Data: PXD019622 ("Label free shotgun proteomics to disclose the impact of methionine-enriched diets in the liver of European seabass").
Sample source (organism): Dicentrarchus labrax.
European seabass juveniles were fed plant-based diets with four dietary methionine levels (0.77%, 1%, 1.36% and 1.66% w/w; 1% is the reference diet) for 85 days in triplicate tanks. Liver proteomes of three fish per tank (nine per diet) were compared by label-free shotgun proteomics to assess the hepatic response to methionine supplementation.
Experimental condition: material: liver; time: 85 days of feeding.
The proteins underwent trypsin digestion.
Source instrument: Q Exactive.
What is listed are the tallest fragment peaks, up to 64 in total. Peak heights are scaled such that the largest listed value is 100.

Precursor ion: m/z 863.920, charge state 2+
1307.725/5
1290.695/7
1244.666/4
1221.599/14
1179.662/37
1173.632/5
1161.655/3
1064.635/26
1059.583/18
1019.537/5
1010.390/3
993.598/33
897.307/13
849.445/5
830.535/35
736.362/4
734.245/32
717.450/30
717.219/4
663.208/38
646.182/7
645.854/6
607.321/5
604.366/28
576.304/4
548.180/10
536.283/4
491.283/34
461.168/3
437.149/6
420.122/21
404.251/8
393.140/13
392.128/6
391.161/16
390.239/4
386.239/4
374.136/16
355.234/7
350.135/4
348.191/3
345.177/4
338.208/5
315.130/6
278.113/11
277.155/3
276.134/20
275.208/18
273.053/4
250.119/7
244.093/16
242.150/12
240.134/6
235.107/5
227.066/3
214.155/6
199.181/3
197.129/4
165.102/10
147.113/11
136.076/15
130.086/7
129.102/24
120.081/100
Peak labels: 147.113 = y1 | 275.208 = y2 | 404.251 = y3 | 491.283 = y4 | 604.366 = y5 | 717.450 = y6 | 830.535 = y7 | 993.598 = y8 | 1064.635 = y9 | 1179.662 = y10 | 1307.725 = y11 | 273.053 = b2 | 420.122 = b3 | 548.180 = b4 | 663.208 = b5 | 734.245 = b6 | 897.307 = b7 | 1010.390 = b8 | 129.102 = y1-H2O | 130.086 = y1-NH3 | 386.239 = y3-H2O | 1161.655 = y10-H2O | 1290.695 = y11-NH3 | 645.854 = y11-NH3++ | 646.182 = b5-NH3 | 717.219 = b6-NH3 | 392.128 = a3 | 235.107 = AY internal | 244.093 = QD internal | 276.134 = FQ internal | 277.155 = YL internal | 315.130 = QDA internal | 345.177 = SEK internal | 348.191 = AYL internal | 350.135 = DAY internal | 390.239 = YLL internal | 391.161 = FQD internal | 120.081 = imm. F | 136.076 = imm. Y
Proposed sequence: C[Pyro-carbamidomethyl]EFQDAYLLLSEKK
How sure: 0.75
Measured neutral mass: 1725.825 Da